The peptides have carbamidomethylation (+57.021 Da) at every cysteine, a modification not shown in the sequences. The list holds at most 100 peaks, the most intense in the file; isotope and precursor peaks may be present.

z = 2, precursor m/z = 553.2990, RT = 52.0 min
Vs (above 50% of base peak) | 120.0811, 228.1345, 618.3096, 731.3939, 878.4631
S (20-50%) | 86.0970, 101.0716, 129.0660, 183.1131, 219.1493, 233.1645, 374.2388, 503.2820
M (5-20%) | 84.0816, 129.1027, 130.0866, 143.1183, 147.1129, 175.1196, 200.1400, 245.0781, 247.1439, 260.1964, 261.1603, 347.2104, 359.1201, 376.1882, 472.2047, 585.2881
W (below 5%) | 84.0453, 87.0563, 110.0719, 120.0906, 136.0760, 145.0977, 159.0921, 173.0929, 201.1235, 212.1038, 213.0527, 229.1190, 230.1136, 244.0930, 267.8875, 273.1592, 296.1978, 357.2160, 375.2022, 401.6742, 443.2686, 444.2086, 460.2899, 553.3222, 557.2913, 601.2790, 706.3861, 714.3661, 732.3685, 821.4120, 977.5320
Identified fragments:
y1: 147.1129
y2: 260.1964
y3: 374.2388
y4: 503.2820
y5: 618.3096
y6: 731.3939
y7: 878.4631
y8: 977.5320
b2: 129.0660
b3: 228.1345
b4: 375.2022
y1-H2O: 129.1027
y1-NH3: 130.0866
y3-NH3: 357.2160
y5-NH3: 601.2790
y6-NH3: 714.3661
a2: 101.0716
a3: 200.1400
a4: 347.2104
int LD-CO: 201.1235
int VF-CO: 219.1493
int LD: 229.1190
int FL-CO: 233.1645
int EN: 244.0930
int DE: 245.0781
int VF: 247.1439
int FL: 261.1603
int DEN: 359.1201
int FLD: 376.1882
int LDEN: 472.2047
imm E-H2O: 84.0453
imm K-NH3: 84.0816
imm L/I: 86.0970
imm N: 87.0563
imm F: 120.0811
Candidate peptides:
1. GAVFLDENLK - 99%
Mods: none
Precursor mass error: +1.7 ppm
Explained intensity: 86%
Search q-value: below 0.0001
Observed mass: 1104.583 Da

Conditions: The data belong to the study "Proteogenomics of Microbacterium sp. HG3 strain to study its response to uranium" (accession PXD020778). Sample species: Microbacterium sp. The protease here was trypsin. Instrument = Q Exactive HF.